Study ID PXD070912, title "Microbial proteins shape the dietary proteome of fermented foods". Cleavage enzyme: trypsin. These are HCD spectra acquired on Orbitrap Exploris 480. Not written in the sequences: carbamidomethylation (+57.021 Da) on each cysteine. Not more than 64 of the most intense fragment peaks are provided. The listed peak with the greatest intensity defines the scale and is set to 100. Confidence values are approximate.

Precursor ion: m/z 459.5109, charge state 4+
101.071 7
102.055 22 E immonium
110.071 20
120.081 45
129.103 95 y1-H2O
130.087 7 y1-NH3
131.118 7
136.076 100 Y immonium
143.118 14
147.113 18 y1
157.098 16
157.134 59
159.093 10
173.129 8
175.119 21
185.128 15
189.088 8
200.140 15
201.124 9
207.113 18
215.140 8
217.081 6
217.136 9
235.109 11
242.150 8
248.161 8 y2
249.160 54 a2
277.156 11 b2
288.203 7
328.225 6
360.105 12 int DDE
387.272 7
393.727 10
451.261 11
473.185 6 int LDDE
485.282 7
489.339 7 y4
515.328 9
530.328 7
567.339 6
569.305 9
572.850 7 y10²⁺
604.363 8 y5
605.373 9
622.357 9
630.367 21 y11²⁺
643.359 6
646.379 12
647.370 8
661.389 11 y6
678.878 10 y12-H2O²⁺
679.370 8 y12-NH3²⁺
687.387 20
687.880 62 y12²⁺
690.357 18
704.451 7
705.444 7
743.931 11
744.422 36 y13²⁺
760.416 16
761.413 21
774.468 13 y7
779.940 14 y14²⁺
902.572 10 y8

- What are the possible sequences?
  1) LYALDDELKLGN[Deamidated]KLTK 98%

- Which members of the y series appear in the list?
  y1, y2, y4, y5, y6, y7, y8, y10, y11, y12, y13 and y14.